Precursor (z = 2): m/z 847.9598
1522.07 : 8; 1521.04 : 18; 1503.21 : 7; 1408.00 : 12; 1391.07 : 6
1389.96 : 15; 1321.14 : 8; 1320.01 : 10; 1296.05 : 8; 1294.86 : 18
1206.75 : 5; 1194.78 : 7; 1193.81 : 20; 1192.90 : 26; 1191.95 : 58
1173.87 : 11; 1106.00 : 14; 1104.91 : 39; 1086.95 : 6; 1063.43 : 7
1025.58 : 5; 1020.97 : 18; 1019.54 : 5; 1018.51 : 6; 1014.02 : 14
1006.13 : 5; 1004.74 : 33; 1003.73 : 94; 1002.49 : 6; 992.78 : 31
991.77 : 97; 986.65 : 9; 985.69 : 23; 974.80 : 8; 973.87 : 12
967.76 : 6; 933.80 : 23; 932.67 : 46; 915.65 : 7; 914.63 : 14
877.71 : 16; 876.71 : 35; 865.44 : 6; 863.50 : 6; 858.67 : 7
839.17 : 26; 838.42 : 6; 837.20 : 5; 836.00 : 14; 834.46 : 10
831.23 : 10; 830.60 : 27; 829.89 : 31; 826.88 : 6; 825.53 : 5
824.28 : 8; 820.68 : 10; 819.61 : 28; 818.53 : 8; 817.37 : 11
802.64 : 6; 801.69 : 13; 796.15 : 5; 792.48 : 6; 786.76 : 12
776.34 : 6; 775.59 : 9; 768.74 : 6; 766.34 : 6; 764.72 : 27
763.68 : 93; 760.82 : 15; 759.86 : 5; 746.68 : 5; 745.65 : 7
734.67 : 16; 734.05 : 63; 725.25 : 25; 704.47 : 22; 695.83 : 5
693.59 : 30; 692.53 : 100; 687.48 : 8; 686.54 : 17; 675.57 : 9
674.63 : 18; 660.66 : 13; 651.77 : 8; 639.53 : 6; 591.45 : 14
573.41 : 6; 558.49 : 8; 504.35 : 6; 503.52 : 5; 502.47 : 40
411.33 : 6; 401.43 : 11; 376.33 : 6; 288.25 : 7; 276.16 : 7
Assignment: DIFQSLDLAW[+3.9949]TLLR (prob. 90%)
Formula: C78H123N19O23
Calculated mass: 1693.9039 Da
Explained intensity: 74%
Backbone bonds with an ion: 12 of 13
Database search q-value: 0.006
Order taken from the database: D1-I2
Annotated peaks:
y5: 692.53
y8: 991.77
b9: 1003.73
y6: 763.68
y12++: 734.05
y10: 1191.95
b8: 932.67
y4: 502.47
y9: 1104.91
y7: 876.71
b9 M+1: 1004.74
y8 M+1: 992.78
y5 M+1: 693.59
b7: 819.61
y6 M+1: 764.72
y10 M+1: 1192.90
parent-H2O++: 839.17
y12-H2O++: 725.25
b9-H2O: 985.69
b8 M+1: 933.80
b6: 704.47
b10: 1193.81
b13: 1521.04
y5-H2O: 674.63
b11: 1294.86
b6-H2O: 686.54
y7 M+1: 877.71
b12-H2O: 1389.96
b5: 591.45
b8-H2O: 914.63
y9 M+1: 1106.00
y11++: 660.66
b12: 1408.00
y10-H2O: 1173.87
y3: 401.43
b7 M+1: 820.68
y11: 1320.01
b13 M+1: 1522.07
b11 M+1: 1296.05
y11 M+1: 1321.14
y6-H2O: 745.65
y7-H2O: 858.67
b10 M+1: 1194.78
b5-H2O: 573.41
y9-H2O: 1086.95
b3: 376.33
b4: 504.35
b12-H2O M+1: 1391.07
y4 M+1: 503.52

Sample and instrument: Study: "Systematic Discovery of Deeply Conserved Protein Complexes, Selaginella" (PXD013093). Sample species: Selaginella moellendorffii. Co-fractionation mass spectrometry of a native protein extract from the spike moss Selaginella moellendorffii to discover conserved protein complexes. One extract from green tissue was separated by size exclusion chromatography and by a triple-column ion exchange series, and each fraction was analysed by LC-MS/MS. enzyme=trypsin. Measurements were performed with Orbitrap Fusion Lumos as the instrument. Fragment m/z values are accurate only to about 0.5.